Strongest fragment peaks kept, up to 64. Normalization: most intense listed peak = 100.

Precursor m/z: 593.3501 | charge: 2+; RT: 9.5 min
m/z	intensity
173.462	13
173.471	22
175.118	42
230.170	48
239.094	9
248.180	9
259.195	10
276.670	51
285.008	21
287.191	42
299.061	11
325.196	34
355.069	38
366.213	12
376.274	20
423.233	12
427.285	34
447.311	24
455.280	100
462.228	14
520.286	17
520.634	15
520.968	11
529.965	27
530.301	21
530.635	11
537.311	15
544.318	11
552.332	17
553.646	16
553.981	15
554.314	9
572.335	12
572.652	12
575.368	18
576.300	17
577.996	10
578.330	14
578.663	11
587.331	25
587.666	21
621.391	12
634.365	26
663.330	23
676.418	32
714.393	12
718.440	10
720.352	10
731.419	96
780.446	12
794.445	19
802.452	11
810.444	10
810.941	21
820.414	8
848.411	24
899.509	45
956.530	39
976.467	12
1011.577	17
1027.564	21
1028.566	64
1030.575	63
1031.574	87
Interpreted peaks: y1 175.118, y5 537.311, y6 634.365, y7 731.419, y7 2+ 366.213, y8 802.452, y9 899.509, b1 287.191, b3 455.280, b4 552.332, b9 1011.577, y3-H2O 325.196, y4-NH3 423.233, y5-NH3 520.286, y7-NH3 714.393, a1 259.195, a3 427.285, cleaved tag 230.170
Candidate: [TMT6plex]-GPAPPPPPAR, 0.99
Chemical formula: C52[13C]4H89N14[15N]O13
Precursor error: -1.0 ppm
Cleavages seen: 6 of 9
Protein: Putative wiskott-aldrich syndrome protein (CTHT_0012580, G0S173)
Residues: 298-307
Order not fixed by the main ion series: P6-A9

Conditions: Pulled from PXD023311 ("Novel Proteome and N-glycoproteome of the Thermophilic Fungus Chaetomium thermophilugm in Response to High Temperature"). Organism of origin: Thermochaetoides thermophila. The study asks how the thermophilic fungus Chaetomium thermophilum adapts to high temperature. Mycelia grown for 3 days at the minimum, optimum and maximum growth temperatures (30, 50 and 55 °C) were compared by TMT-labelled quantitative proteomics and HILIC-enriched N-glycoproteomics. Experimental condition: strain: CGMCC 3.17990; material: mycelium; medium: CCM medium; time: 3 days growth; temperature: 30, 50 and 55 °C mixed in one TMT set; fraction: 10. Digestion protease: trypsin. Which instrument and fragmentation? Q Exactive Plus and HCD.